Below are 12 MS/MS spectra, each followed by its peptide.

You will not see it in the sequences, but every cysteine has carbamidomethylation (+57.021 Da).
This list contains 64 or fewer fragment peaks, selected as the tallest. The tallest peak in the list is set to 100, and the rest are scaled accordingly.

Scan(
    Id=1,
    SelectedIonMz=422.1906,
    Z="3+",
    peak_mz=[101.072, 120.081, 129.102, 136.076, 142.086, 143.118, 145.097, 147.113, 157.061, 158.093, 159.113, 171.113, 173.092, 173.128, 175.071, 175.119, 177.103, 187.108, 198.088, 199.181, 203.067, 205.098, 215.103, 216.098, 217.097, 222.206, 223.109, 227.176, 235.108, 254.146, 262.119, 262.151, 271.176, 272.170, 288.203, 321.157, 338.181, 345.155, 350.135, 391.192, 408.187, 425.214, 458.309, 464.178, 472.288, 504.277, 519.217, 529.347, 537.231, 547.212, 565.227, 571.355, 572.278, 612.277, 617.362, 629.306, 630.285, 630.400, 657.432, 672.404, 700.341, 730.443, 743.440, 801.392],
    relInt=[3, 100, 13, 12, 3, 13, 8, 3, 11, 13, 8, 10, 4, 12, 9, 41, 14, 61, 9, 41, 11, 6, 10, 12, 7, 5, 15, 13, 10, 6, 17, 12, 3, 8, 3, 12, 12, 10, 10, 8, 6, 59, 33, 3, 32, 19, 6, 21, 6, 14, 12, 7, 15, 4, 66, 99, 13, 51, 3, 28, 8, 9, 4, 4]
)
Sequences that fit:
- SDFNTAGFSYR - 0.99
Modified residues: none; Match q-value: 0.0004; Species: Verticillium dahliae; Order not shown by the fragments: S1-D2
Labelled peaks:
mz,ion
120.081,imm F
136.076,imm Y
145.097,internal TA-CO
158.093,y1-NH3+
173.092,internal TA
175.071,a2+
175.119,y1+
177.103,internal GF-CO
198.088,internal NT-H2O
203.067,b2+
205.098,internal GF
216.098,internal NT
217.097,internal FS-H2O
235.108,internal FS
262.119,internal FN
321.157,y2-NH3+
338.181,y2+
350.135,b3+
408.187,y3-NH3+
425.214,y3+
464.178,b4+
537.231,a5+
547.212,b5-H2O+
565.227,b5+
572.278,y4+
612.277,y5-NH3+
629.306,y5+
700.341,y6+
801.392,y7+

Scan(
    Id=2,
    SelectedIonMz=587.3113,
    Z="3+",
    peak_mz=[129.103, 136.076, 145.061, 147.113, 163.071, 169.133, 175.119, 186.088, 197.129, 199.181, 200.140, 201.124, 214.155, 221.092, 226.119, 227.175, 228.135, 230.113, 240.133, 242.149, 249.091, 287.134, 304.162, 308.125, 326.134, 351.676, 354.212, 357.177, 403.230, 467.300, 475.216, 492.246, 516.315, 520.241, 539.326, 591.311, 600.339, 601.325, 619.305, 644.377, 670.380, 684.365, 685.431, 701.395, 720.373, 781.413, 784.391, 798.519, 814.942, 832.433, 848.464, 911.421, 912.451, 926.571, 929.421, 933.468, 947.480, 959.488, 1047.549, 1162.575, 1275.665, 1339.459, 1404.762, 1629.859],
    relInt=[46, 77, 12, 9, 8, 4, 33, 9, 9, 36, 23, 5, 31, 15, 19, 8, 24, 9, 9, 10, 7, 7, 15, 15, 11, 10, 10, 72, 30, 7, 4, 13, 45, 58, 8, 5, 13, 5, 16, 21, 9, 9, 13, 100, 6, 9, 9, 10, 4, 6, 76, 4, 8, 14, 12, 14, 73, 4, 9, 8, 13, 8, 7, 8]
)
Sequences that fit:
- MPQKLDAQFGQIVER - 0.99
Modified residues: none; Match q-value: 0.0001; Order not shown by the fragments: P2-K4, A7-Q8
Labelled peaks:
mz,ion
175.119,y1+
287.134,y2-NH3+
304.162,y2+
354.212,internal PQK
403.230,y3+
467.300,internal PQKL
516.315,y4+
644.377,y5+
684.365,y6-NH3+
701.395,y6+
720.373,b13-NH3++
814.942,y14++
848.464,y7+
959.488,y8-NH3+
1047.549,y9+
1162.575,y10+
1275.665,y11+

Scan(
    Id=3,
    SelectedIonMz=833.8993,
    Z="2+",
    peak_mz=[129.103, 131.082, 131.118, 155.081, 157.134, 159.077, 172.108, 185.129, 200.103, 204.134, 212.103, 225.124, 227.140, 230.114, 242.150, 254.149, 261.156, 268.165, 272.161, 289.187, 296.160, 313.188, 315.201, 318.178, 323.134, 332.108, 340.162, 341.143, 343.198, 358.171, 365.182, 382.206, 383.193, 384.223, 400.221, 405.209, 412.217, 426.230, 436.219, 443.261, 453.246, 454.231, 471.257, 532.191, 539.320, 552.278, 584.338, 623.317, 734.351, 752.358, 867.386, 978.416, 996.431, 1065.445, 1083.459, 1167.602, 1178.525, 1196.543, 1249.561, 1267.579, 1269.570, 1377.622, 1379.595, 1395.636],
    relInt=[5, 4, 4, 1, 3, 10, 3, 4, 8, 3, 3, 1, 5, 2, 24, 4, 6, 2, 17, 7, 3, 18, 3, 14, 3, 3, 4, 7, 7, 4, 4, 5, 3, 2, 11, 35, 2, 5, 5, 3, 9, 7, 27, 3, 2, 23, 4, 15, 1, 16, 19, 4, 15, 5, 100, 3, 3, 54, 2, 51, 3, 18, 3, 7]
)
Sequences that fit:
- SALQAISEDEAFSGGGK - 0.99
Modified residues: none; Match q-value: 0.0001; Species: Verticillium dahliae; Order not shown by the fragments: S1-A2, G16-K17
Labelled peaks:
mz,ion
129.103,y1-H2O+
131.082,a2+
157.134,internal AL-CO
159.077,b2+
172.108,internal QA-CO
185.129,internal AL
200.103,internal QA
204.134,y2+
242.150,internal LQ
254.149,b3-H2O+
261.156,y3+
272.161,b3+
313.188,internal ALQ
318.178,y4+
332.108,internal SED
382.206,b4-H2O+
383.193,b4-NH3+
384.223,internal ALQA
400.221,b4+
405.209,y5+
443.261,a5+
453.246,b5-H2O+
454.231,b5-NH3+
471.257,b5+
552.278,y6+
584.338,b6+
623.317,y7+
734.351,y8-H2O+
752.358,y8+
867.386,y9+
978.416,y10-H2O+
996.431,y10+
1065.445,y11-H2O+
1083.459,y11+
1178.525,y12-H2O+
1196.543,y12+
1249.561,y13-H2O+
1267.579,y13+
1377.622,y14-H2O+
1395.636,y14+

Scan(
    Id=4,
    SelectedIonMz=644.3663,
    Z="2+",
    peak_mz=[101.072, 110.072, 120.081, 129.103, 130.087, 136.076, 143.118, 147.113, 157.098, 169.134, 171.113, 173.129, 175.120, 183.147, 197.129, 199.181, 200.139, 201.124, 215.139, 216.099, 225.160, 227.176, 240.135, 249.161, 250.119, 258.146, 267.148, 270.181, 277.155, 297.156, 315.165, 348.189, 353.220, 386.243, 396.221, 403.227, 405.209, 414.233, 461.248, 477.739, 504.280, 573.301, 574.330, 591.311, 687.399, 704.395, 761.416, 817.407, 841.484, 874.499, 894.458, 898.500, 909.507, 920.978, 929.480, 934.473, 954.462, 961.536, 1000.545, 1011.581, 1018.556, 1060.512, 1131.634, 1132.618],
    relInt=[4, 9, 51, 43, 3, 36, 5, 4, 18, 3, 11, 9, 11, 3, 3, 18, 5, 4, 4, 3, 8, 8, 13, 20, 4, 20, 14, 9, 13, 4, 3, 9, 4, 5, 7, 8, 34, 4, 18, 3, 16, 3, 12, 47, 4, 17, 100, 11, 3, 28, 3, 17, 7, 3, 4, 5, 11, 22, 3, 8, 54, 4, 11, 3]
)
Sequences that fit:
- GVLGSLGISVGGGSK - 0.99
Modified residues: none; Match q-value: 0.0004; Order not shown by the fragments: G1-V2, G12-S14
Labelled peaks:
mz,ion
129.103,a2+
130.087,y1-NH3+
143.118,internal LG-CO
147.113,y1+
157.098,b2+
171.113,internal LG
173.129,internal SL-CO
201.124,internal SL
240.135,internal LGS-H2O
258.146,internal LGS
270.181,b3+
315.165,internal GSLG
348.189,y4+
386.243,a5+
396.221,b5-H2O+
405.209,y5+
414.233,b5+
504.280,y6+
573.301,y7-H2O+
591.311,y7+
704.395,y8+
761.416,y9+
874.499,y10+
961.536,y11+
1000.545,y12-H2O+
1018.556,y12+
1131.634,y13+

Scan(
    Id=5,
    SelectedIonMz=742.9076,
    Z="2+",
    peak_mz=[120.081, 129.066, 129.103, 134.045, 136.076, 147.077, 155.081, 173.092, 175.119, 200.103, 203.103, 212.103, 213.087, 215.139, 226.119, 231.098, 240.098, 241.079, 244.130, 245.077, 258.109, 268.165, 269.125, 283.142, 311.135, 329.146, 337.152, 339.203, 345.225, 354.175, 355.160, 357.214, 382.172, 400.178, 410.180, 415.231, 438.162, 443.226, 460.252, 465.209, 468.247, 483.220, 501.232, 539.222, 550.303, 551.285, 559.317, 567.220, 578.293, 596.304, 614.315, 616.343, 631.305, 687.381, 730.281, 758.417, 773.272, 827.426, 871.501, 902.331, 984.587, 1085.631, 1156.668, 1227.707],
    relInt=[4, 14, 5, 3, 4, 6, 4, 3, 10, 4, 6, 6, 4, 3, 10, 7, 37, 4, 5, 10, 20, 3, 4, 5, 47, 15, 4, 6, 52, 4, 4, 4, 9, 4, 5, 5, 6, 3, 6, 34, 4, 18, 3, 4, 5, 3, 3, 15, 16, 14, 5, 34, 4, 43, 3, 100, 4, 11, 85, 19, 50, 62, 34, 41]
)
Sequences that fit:
- EQAATLIAAGVDGLR - 0.99
Modified residues: none; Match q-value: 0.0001; Species: Verticillium dahliae; Order not shown by the fragments: E1-Q2, G13-L14
Labelled peaks:
mz,ion
129.066,internal AG
155.081,internal AT-H2O
173.092,internal AT
175.119,y1+
200.103,internal QA
215.139,internal TL
226.119,internal AAT-H2O
240.098,b2-H2O+
241.079,b2-NH3+
244.130,internal AAT
258.109,b2+
311.135,b3-H2O+
329.146,b3+
345.225,y3+
357.214,internal AATL
382.172,b4-H2O+
443.226,y4-NH3+
460.252,y4+
483.220,b5-H2O+
501.232,b5+
559.317,y5+
596.304,b6-H2O+
614.315,b6+
616.343,y6+
687.381,y7+
758.417,y8+
871.501,y9+
984.587,y10+
1085.631,y11+
1156.668,y12+
1227.707,y13+

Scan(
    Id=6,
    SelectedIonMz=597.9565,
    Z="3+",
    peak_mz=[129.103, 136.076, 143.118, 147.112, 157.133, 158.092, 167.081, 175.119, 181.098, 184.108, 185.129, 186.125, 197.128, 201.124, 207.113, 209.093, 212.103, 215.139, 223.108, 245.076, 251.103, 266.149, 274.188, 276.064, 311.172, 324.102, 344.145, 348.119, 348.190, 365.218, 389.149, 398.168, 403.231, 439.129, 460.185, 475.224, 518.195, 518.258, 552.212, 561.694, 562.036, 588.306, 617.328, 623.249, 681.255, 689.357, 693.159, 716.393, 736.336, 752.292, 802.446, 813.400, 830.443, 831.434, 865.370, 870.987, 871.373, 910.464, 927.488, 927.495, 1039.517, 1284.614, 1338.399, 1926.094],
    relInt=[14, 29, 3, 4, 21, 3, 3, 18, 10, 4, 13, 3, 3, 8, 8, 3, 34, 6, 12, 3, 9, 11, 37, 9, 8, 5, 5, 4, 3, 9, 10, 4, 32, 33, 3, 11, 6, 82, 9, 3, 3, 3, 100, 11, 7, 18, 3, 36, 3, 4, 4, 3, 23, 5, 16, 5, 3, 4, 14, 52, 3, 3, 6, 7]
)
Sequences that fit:
- AIYCDLEPNVVDEVR - 0.99
Modified residues: only the fixed ones; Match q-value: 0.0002; Species: Verticillium dahliae; Order not shown by the fragments: A1-I2, C4-D5
Labelled peaks:
mz,ion
136.076,imm Y
157.133,a2+
158.092,y1-NH3+
175.119,y1+
184.108,internal PN-CO
185.129,b2+
212.103,internal PN
245.076,internal DE
274.188,y2+
276.064,internal CD
311.172,internal PNV
324.102,internal YC
344.145,internal VDE
348.190,b3+
389.149,internal CDL
403.231,y3+
439.129,internal YCD
518.195,internal CDLE
518.258,y4+
552.212,internal IYCD
617.328,y5+
623.249,b5+
716.393,y6+
736.336,b6+
830.443,y7+
865.370,b7+
910.464,y8-NH3+
927.488,y8+
1039.517,y9-NH3+

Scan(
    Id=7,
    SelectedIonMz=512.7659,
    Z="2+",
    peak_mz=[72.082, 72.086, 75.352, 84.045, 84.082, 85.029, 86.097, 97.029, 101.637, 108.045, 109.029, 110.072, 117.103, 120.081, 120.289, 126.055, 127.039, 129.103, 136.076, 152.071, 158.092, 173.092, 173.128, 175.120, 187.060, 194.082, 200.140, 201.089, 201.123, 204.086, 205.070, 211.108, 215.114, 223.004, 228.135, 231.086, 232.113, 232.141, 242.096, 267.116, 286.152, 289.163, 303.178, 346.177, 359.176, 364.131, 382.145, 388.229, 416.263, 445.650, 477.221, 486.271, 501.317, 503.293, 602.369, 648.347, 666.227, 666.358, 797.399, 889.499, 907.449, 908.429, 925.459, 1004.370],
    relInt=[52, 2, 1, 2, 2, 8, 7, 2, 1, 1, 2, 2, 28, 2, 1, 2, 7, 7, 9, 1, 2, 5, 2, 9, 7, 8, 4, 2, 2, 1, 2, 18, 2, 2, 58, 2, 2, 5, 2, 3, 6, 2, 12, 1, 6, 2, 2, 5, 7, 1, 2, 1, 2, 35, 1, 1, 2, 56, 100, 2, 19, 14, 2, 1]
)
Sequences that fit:
- VQMYSIAGR - 0.99
Modified residues: none; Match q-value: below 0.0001; Species: Verticillium dahliae; Order not shown by the fragments: none
Labelled peaks:
mz,ion
72.082,imm V
84.045,imm Q-NH3
86.097,imm L/I
136.076,imm Y
158.092,y1-NH3+
173.128,internal SI-CO
175.120,y1+
200.140,a2+
201.123,internal SI
211.108,b2-NH3+
215.114,y2-NH3+
228.135,b2+
232.141,y2+
286.152,y3-NH3+
303.178,y3+
359.176,b3+
364.131,internal MYS-H2O
382.145,internal MYS
416.263,y4+
486.271,y5-NH3+
503.293,y5+
648.347,y6-H2O+
666.358,y6+
797.399,y7+
907.449,y8-H2O+
908.429,y8-NH3+
925.459,y8+

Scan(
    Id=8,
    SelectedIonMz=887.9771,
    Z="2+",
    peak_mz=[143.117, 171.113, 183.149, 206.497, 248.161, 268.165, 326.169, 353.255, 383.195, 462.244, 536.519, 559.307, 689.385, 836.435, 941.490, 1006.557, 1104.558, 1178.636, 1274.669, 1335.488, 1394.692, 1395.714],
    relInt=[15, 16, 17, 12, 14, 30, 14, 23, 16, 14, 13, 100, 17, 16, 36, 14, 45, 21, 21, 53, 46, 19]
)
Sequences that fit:
- LPGISETAGIFAGVDVTK - 0.90
Modified residues: none; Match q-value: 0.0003; Species: Verticillium dahliae; Order not shown by the fragments: L1-G3, S5-E6, T7-A8, G9-I10, A12-V16, T17-K18
Labelled peaks:
mz,ion
183.149,a2+
248.161,y2+
268.165,b3+
689.385,y7+
836.435,y8+
1006.557,y10+
1178.636,y12+
1394.692,y14+

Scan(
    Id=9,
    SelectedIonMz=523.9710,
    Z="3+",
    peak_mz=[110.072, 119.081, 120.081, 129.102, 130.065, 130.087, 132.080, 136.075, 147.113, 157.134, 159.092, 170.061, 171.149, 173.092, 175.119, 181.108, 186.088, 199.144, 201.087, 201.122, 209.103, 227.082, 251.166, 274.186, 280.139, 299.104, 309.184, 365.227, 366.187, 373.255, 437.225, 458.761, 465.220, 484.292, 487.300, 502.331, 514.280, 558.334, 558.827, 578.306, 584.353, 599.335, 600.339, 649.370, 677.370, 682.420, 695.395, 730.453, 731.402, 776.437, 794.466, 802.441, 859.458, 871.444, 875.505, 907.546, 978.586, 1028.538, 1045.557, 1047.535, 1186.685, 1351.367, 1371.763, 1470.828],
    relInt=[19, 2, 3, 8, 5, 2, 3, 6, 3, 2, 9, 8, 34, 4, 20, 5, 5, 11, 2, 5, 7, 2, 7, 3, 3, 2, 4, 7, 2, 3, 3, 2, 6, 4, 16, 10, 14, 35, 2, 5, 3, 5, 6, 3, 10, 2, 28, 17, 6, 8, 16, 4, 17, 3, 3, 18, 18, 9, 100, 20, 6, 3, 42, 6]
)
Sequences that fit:
- VVGQAHALVHAGGVVR - 0.99
Modified residues: none; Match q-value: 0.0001; Species: Verticillium dahliae; Order not shown by the fragments: G3-Q4, A5-H6
Labelled peaks:
mz,ion
110.072,imm H
171.149,a2+
175.119,y1+
181.108,internal AH-CO
186.088,internal GQ
199.144,b2+
209.103,internal AH
274.186,y2+
280.139,internal AHA
373.255,y3+
487.300,y5+
558.334,y6+
599.335,b13++
649.370,y13-NH3++
695.395,y7+
776.437,b8+
794.466,y8+
875.505,b9+
907.546,y9+
978.586,y10+
1186.685,y12+
1371.763,y14+
1470.828,y15+

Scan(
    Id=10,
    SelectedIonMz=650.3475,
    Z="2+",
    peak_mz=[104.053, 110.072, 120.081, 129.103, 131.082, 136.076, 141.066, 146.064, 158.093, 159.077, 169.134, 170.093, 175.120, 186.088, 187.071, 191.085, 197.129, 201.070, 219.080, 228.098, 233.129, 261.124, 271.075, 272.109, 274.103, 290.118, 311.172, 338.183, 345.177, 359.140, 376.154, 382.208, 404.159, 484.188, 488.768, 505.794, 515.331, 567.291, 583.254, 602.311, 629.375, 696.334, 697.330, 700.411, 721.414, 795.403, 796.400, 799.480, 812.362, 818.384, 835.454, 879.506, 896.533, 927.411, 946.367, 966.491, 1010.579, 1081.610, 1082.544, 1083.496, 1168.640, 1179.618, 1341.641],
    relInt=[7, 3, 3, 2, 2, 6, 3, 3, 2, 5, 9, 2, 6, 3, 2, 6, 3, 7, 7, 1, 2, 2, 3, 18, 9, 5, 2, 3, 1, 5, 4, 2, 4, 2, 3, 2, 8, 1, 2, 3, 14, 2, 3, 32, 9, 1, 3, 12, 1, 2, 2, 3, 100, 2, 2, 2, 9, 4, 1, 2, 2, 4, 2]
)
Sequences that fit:
- MSANPVANGGLLR - 0.99
Modified residues: none; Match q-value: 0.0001; Species: Verticillium dahliae; Order not shown by the fragments: G9-L12
Labelled peaks:
mz,ion
104.053,imm M
131.082,internal SA-CO
141.066,internal SA-H2O
158.093,y1-NH3+
159.077,internal SA
169.134,internal PV-CO
175.120,y1+
186.088,internal AN
191.085,a2+
197.129,internal PV
201.070,b2-H2O+
219.080,b2+
272.109,b3-H2O+
290.118,b3+
311.172,internal NPV
382.208,internal ANPV
404.159,b4+
484.188,b5-NH3+
505.794,y10++
515.331,y5+
583.254,b6-NH3+
629.375,y6+
700.411,y7+
799.480,y8+
879.506,y9-NH3+
896.533,y9+
1010.579,y10+
1081.610,y11+
1168.640,y12+

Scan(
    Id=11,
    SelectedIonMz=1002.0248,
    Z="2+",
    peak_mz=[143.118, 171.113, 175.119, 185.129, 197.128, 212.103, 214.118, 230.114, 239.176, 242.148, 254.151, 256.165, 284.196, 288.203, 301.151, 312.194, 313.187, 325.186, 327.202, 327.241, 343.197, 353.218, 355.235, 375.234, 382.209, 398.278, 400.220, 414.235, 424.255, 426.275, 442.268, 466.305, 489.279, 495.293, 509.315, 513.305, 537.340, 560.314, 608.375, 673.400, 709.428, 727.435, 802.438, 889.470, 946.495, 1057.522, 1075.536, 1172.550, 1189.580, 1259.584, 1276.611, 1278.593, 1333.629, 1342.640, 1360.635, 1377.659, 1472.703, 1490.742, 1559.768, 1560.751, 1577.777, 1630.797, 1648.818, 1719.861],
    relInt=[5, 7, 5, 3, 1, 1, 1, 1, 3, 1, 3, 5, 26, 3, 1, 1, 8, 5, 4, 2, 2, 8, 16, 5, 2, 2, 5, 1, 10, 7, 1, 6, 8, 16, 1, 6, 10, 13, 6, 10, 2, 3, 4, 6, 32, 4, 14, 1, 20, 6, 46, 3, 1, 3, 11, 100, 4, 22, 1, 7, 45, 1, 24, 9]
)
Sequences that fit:
- AVIAASITSNEGSELANSIR - 0.99
Modified residues: none; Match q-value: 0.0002; Species: Verticillium dahliae; Order not shown by the fragments: A1-V2
Labelled peaks:
mz,ion
143.118,a2+
171.113,b2+
175.119,y1+
185.129,internal IA
212.103,internal AAS-H2O
230.114,internal AAS
256.165,internal IAA
284.196,b3+
288.203,y2+
327.241,a4+
343.197,internal IAAS
355.235,b4+
375.234,y3+
398.278,a5+
426.275,b5+
489.279,y4+
495.293,b6-H2O+
513.305,b6+
560.314,y5+
608.375,b7-H2O+
673.400,y6+
709.428,b8-H2O+
727.435,b8+
802.438,y7+
889.470,y8+
946.495,y9+
1057.522,y10-H2O+
1075.536,y10+
1172.550,y11-NH3+
1189.580,y11+
1259.584,y12-NH3+
1276.611,y12+
1360.635,y13-NH3+
1377.659,y13+
1490.742,y14+
1559.768,y15-H2O+
1560.751,y15-NH3+
1577.777,y15+
1630.797,y16-H2O+
1648.818,y16+
1719.861,y17+

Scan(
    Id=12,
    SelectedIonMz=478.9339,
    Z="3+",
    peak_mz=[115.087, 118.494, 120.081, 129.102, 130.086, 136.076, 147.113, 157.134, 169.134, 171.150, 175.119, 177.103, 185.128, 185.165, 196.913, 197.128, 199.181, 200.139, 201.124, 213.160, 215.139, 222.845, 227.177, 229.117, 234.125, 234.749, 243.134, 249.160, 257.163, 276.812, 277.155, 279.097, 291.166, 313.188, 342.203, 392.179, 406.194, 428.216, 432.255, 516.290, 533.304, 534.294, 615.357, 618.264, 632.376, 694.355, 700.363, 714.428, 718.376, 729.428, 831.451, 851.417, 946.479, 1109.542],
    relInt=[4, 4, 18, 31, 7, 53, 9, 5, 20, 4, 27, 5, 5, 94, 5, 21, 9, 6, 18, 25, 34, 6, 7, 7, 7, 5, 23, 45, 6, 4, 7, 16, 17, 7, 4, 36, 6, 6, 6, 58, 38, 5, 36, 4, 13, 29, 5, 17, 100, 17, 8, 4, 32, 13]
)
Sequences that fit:
- VILYDLPSKDSGK - 0.99
Modified residues: none; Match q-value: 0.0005; Species: Verticillium dahliae; Order not shown by the fragments: V1-I2, P7-S8, S11-G12
Labelled peaks:
mz,ion
129.102,y1-H2O+
130.086,y1-NH3+
136.076,imm Y
147.113,y1+
185.165,a2+
213.160,b2+
291.166,y3+
313.188,internal PSK
392.179,internal LYD
406.194,y4+
428.216,internal PSKD
534.294,y5+
700.363,y7-H2O+
718.376,y7+
831.451,y8+
946.479,y9+
1109.542,y10+

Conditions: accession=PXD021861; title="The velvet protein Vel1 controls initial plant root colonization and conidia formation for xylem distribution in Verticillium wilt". Taxon: Verticillium dahliae JR2. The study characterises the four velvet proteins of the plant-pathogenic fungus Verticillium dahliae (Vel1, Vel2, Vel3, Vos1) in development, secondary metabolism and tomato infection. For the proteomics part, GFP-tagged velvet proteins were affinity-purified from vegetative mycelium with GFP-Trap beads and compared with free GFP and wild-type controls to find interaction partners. Proteins were proteolysed with trypsin. Acquired on Q Exactive HF. Fragments with a clear isotope pattern were recalculated as singly charged ions.